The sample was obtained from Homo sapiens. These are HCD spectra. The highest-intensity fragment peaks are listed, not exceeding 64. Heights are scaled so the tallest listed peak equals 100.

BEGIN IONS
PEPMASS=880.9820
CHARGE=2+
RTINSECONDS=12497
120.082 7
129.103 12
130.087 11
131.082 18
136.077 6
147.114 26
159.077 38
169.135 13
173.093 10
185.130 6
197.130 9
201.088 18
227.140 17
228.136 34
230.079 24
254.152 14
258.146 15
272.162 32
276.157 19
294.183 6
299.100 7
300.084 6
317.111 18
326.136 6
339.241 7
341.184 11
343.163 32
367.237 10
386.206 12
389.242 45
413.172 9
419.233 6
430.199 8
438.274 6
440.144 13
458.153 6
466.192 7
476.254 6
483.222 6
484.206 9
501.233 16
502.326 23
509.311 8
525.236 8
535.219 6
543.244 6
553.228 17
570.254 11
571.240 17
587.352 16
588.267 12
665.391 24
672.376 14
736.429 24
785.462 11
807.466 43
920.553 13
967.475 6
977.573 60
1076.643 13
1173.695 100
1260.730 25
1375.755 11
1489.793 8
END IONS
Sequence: SALNDSPVGLAAYILEK
Match probability: 99%
Mods: none; Elemental formula: C79H129N19O26; Precursor mass error: +7.9 ppm; Intensity explained: 82%; Cleavages seen: 15 of 16; Protein match: Epoxide hydrolase 1 (EPHX1, P07099); Protein's organism: Homo sapiens; Precursor neutral mass: 1759.949 Da; Stretches of unproven order: S1-A2
Annotation: y1-H2O (129.103), y1-NH3 (130.087), a2 (131.082), immonium Y (136.077), y1 (147.114), b2 (159.077), PV-CO internal (169.135), AL internal (185.130), PV internal (197.130), LN internal (228.136), ND internal (230.079), b3-H2O (254.152), y2-H2O (258.146), b3 (272.162), y2 (276.157), NDS-H2O internal (299.100), NDS internal (317.111), SPVG internal (341.184), LND internal (343.163), PVGL internal (367.237), b4 (386.206), y3 (389.242), LAAY internal (419.233), LNDS internal (430.199), PVGLA internal (438.274), b5-H2O (483.222), b5-NH3 (484.206), b5 (501.233), y4 (502.326), PVGLAA internal (509.311), b6-H2O (570.254), b6-NH3 (571.240), y11^2 (587.352), b6 (588.267), y5 (665.391), y6 (736.429), y7 (807.466), y8 (920.553), y9 (977.573), y10 (1076.643), y11 (1173.695), y12 (1260.730), y13 (1375.755), y14 (1489.793)